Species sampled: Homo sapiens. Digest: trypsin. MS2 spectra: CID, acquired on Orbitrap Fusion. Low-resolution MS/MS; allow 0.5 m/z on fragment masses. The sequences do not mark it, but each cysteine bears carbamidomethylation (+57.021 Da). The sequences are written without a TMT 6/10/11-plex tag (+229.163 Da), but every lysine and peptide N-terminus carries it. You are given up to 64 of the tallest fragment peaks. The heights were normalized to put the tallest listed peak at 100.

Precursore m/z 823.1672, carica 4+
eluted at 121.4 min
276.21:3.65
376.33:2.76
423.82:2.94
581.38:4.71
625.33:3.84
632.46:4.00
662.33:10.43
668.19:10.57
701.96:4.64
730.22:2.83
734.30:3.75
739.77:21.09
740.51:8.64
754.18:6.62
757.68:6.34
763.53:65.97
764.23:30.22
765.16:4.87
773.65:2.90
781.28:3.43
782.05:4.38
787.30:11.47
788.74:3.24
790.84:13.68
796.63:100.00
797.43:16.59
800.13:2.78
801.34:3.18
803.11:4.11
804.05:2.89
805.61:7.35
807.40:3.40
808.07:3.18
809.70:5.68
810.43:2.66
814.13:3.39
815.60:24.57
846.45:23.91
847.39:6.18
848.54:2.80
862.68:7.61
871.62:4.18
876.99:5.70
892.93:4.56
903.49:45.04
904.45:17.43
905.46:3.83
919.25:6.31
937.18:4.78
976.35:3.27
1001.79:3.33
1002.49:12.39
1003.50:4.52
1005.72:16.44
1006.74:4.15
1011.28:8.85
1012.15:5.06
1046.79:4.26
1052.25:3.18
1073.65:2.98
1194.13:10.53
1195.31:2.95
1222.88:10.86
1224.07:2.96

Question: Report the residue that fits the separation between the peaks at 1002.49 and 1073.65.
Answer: The gap comes to 71.16. The residue that fits is alanine (A), residue mass 71.04.

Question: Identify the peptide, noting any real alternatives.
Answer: {"FEALDIEKAEHMETNAVGPSPSSDTR": "99%"}

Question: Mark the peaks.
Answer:
  276.21 y2
  423.82 y8²⁺
  662.33 y6
  668.19 b13³⁺
  739.77 b15³⁺
  763.53 b16³⁺
  796.63 b17³⁺
  805.61 b5
  815.60 b18³⁺
  846.45 y8
  847.39 y8 13C
  903.49 y9
  904.45 y9 13C
  1001.79 b13²⁺
  1002.49 y10
  1003.50 y10 13C
  1005.72 b24³⁺
  1052.25 b14²⁺
  1073.65 y11
  1194.13 b17²⁺
  1222.88 b18²⁺

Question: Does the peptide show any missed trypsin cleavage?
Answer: The count is 1, after K8.

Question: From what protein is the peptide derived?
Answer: Myosin phosphatase Rho-interacting protein (MPRIP, Q6WCQ1), residues 307 to 332.